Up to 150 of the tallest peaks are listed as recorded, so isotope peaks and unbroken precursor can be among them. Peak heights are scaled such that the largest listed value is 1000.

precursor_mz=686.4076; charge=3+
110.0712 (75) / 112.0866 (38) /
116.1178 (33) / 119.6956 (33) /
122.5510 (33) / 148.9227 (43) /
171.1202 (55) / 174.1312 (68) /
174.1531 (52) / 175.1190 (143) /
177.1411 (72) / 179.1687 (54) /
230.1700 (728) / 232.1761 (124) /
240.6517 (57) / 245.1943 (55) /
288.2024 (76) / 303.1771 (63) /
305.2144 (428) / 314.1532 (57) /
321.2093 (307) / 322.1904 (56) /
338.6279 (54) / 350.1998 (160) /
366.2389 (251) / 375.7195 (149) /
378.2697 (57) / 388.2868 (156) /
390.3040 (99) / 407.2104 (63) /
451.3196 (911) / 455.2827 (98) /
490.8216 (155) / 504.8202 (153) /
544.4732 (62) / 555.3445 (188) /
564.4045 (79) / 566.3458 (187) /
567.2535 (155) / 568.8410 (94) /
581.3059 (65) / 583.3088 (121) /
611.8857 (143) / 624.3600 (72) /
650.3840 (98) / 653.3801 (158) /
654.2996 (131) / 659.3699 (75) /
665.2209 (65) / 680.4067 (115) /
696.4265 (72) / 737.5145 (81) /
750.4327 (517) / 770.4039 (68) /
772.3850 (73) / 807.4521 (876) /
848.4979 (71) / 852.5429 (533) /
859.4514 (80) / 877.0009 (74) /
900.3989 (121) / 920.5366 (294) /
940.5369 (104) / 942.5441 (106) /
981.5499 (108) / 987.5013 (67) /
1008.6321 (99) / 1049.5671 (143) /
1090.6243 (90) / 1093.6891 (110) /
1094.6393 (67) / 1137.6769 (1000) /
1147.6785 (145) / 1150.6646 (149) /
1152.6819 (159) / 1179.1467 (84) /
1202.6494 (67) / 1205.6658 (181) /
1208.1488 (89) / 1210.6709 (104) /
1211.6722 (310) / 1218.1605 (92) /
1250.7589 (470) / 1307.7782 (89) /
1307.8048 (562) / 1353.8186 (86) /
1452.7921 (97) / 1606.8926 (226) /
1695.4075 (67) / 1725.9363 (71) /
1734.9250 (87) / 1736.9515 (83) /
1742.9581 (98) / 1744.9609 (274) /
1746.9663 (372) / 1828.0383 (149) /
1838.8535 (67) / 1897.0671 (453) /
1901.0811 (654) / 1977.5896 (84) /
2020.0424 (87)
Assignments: 1137.6769 -> b5; 451.3196 -> y1; 807.4521 -> y5; 852.5429 -> b2; 750.4327 -> y4; 1250.7589 -> b6; 305.2144 -> whole tag; 920.5366 -> y6; 1606.8926 -> b10; 566.3458 -> y2; 1205.6658 -> y9; 653.3801 -> y3; 504.8202 -> b4^2+; 375.7195 -> y4^2+; 680.4067 -> precursor-H2O^3+; 1008.6321 -> b4; 455.2827 -> b3^2+; 1307.7782 -> b7; 737.5145 -> b1
Top candidate: [TMTpro]-K[TMTpro]DGVELGPSDK[TMTpro]
Match probability: 99%
Competing matches: -
Mods: a TMTpro tag on the N-terminus, a TMTpro tag on K1 and a TMTpro tag on K11 | Molecular formula: C72[13C]21H156N16[15N]6O28 | Monoisotopic mass: 2056.1986 Da | Precursor mass error: +1.1 ppm | Share of listed intensity explained: 39% | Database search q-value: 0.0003 | Species: Mus musculus | Precursor neutral mass: 2056.201 Da | Order not shown by the fragments: none

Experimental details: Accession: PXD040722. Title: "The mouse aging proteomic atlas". Sample from Mus musculus. Sample conditions: strain: C57BL/6J; genotype: wild type; mixed in run: ages 6, 15, 24 and 30 months. The protease here was trypsin. Measured on Orbitrap Fusion Lumos.